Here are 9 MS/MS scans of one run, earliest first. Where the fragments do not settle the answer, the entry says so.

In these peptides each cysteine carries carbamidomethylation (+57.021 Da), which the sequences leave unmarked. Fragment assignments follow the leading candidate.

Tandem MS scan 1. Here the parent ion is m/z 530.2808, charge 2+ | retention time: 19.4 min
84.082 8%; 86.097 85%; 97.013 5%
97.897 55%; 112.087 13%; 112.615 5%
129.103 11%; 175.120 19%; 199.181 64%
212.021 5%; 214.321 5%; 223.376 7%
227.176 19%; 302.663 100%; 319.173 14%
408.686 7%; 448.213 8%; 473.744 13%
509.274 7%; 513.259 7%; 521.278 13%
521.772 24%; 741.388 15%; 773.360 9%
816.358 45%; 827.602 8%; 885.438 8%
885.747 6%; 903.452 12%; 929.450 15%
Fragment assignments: y5^2 302.66, imm(L/I) 86.10, a2 199.18, y7-17 816.36, parent-17^2 521.77, y1 175.12, b2 227.18, y8-17 929.45, b6 741.39, y3 319.17, parent-18^2 521.28, imm(R-17) 112.09, y8^2 473.74, b8 885.44, y4 448.21, y7-17^2 408.69
ID: IINDRESGR
Confidence: confident, 99%
Not ruled out: none found
Modifications: none | Share of listed intensity explained: 76% | Bonds covered: 6 of 8 | Order not fixed by the main ion series: N3-D4, S7-G8

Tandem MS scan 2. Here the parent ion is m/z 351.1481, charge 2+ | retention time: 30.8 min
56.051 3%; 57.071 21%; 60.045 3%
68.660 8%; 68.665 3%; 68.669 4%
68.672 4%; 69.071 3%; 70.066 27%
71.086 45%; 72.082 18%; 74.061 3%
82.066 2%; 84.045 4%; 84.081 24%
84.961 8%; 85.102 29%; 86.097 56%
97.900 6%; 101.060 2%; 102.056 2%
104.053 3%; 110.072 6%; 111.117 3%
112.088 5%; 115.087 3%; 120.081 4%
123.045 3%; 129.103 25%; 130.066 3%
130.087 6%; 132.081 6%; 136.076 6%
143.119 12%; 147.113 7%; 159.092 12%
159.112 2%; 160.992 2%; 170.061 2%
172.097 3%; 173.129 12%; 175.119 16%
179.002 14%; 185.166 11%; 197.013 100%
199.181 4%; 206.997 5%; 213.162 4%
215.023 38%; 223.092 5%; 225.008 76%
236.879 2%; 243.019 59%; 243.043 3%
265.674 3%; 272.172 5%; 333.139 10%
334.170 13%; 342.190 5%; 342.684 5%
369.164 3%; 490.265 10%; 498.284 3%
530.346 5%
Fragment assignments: none made
ID: no confident match

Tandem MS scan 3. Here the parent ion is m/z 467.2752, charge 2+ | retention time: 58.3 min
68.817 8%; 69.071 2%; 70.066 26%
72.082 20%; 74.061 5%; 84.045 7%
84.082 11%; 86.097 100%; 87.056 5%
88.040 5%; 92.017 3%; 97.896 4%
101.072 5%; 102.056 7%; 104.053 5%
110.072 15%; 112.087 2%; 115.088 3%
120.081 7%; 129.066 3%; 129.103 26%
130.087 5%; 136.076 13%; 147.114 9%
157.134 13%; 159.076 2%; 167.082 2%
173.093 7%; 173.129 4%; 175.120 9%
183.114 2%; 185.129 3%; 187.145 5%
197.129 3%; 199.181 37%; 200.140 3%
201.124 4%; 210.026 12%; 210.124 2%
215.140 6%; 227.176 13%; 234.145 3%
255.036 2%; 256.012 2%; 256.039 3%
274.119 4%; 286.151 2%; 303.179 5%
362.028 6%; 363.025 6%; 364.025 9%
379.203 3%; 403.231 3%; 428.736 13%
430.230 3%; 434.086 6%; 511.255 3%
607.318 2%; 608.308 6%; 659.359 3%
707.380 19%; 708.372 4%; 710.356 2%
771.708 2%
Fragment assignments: none made
ID: unknown

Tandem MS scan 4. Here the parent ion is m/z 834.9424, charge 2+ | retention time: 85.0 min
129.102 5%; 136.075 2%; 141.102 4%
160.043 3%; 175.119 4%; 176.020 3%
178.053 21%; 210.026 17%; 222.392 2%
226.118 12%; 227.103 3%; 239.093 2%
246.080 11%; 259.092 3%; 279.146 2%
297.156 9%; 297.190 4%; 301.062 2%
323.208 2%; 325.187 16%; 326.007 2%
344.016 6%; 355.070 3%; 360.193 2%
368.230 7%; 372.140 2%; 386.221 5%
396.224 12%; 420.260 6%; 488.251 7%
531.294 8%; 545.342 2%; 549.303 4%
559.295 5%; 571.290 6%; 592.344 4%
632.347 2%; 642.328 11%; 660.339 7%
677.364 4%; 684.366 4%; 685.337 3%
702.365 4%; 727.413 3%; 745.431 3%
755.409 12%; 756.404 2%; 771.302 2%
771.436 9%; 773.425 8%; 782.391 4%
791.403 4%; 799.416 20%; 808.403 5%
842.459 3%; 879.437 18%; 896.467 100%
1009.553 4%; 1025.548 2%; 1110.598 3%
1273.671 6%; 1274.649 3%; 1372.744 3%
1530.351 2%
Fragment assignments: none made
ID: unidentified

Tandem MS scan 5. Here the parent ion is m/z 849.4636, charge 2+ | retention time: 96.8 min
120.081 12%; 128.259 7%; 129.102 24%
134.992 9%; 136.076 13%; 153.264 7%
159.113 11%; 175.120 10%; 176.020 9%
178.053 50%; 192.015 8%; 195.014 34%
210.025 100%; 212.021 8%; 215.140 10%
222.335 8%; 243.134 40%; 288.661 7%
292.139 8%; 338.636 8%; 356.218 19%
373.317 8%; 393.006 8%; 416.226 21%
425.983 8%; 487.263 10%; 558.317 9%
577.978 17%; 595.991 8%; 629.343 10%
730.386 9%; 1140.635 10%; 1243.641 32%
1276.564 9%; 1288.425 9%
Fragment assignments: b2 243.13, y13 1243.64, y4 416.23, b3 356.22, a2 215.14, y1 175.12, y7 629.34, y5 487.26, b11 1140.64, y8 730.39
ID: IEIVGTNLQTAAAPSGR
Confidence: fairly confident, 90%
Not ruled out: none found
Modifications: none | Share of listed intensity explained: 30% | Bonds covered: 9 of 16 | Order not fixed by the main ion series: I1-E2, G5-Q9, P14-G16

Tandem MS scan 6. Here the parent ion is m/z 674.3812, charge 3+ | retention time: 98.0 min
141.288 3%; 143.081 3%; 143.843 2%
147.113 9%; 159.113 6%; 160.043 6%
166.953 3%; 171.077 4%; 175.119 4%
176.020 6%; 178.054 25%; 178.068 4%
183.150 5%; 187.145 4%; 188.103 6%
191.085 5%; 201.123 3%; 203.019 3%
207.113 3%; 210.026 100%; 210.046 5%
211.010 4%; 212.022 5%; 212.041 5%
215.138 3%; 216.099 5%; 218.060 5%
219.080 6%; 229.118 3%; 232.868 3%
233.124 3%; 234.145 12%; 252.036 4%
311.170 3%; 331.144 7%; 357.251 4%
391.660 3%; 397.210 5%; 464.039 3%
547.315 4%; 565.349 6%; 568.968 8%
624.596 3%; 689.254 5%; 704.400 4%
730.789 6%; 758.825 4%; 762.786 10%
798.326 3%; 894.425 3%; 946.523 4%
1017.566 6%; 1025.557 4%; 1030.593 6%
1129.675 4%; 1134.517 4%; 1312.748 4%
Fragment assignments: none made
ID: no peptide assigned

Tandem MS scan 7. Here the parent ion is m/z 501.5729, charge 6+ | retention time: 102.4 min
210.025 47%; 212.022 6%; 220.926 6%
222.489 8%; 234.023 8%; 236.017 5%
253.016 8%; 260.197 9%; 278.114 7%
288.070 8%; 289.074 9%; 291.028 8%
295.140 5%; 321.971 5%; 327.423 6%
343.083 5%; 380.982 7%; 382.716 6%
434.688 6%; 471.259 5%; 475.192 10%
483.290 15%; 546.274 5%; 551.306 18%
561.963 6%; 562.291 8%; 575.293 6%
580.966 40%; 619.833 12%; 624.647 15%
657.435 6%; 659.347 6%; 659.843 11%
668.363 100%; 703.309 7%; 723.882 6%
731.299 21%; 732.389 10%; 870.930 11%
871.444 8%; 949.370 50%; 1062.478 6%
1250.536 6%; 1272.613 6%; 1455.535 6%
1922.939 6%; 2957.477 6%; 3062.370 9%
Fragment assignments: y11^2 668.36, b9 949.37, y15^3 580.97, y9^2 551.31, y16^3 624.65, y10^2 619.83, y11-17^2 659.84, y15^2 870.93, y12^2 732.39, b9^2 475.19, internal GGY 278.11, y12-17^2 723.88, y11-18^2 659.35, y6^2 382.72, y14^3 561.96, y4 471.26
ID: SMDGARDSEIAMGGYQPHHLSHRQPAR
Confidence: fairly confident, 90%
Not ruled out: none found
Modifications: none | Share of listed intensity explained: 53% | Bonds covered: 10 of 26 | Order not fixed by the main ion series: S1-E9, I10-A11, G14-Y15, H19-S21, H22-R23, Q24-R27

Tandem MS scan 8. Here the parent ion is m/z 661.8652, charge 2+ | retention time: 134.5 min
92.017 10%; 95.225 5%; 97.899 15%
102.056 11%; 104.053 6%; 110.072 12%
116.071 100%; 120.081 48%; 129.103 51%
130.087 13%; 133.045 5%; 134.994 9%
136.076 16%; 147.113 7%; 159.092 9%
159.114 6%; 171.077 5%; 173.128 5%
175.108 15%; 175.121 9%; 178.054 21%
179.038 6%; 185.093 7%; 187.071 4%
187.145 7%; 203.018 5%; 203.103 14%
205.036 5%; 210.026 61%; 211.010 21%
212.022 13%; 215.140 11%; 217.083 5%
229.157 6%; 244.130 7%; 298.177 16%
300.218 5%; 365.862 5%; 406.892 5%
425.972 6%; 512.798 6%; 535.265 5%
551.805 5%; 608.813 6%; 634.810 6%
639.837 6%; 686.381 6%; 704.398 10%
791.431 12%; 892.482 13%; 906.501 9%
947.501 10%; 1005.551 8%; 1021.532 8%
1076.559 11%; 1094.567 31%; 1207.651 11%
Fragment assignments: y1 116.07, imm(F) 120.08, b10 1094.57, b3-18 298.18, a2 175.11, b2 203.10, b11 1207.65, b10-18 1076.56, b9 947.50, y8 906.50, b2-18 185.09, y2 229.16, b7-18 686.38, y10-18^2 551.81
ID: TTLTSSLDKFLP
Confidence: leaning, 70%
Not ruled out: none found

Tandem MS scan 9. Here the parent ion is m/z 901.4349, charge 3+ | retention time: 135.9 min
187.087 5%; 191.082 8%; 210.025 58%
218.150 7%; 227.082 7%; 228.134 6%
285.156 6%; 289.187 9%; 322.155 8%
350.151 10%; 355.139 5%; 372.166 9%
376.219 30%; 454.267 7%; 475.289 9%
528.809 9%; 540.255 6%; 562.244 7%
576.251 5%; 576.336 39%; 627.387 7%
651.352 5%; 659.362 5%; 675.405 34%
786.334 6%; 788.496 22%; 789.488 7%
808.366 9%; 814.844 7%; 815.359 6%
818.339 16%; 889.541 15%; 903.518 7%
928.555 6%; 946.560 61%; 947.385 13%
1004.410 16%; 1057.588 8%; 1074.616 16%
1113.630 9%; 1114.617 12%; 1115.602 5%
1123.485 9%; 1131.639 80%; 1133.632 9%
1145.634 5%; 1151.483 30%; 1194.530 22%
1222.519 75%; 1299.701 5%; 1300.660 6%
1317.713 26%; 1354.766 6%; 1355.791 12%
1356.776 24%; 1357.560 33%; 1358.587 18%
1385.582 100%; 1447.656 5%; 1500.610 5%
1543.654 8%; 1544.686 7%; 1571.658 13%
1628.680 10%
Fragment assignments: none made
ID: unknown

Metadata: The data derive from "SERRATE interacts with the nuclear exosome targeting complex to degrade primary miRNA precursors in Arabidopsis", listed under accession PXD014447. Species of origin: Arabidopsis thaliana. The digestion used trypsin. The mass spectrometer was Q Exactive.